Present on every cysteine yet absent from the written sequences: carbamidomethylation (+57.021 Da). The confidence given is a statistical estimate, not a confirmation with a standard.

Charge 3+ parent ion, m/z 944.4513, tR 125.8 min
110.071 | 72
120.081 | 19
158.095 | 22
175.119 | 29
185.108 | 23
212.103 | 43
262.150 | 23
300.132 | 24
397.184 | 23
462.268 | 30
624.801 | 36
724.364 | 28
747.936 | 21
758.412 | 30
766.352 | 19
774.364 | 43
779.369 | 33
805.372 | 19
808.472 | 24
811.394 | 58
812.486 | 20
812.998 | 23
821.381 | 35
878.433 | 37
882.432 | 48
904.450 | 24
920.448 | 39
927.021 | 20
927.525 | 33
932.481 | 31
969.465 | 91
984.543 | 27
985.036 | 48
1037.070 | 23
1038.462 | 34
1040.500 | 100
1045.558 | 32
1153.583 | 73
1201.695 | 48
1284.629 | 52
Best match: (+26)-WSPTGPGTNNPNANLMLASASFDSTVR (very low)
Neutral mass: 2830.332 Da
Ion assignments:
120.081: imm. F
158.095: y1-NH3
175.119: y1
185.108: a1
212.103: internal NP
300.132: b2
397.184: b3
462.268: y4
724.364: y6
811.394: y7
882.432: y8
969.465: y9
1038.462: b10
1040.500: y10
1153.583: y11
1284.629: y12

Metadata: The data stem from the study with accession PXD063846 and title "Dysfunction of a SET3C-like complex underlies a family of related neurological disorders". The material is from Mus musculus. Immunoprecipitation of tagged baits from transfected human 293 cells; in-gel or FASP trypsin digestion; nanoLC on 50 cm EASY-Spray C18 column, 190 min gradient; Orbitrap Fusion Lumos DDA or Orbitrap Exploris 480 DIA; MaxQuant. Sample details: strain: Flp-In T-REx 293; material: cells; genotype: TBLR1 knockout; treatment: bait: wild-type TBLR1-mCherry. Peptides were produced with trypsin as the protease. MS2 fragmentation method: HCD.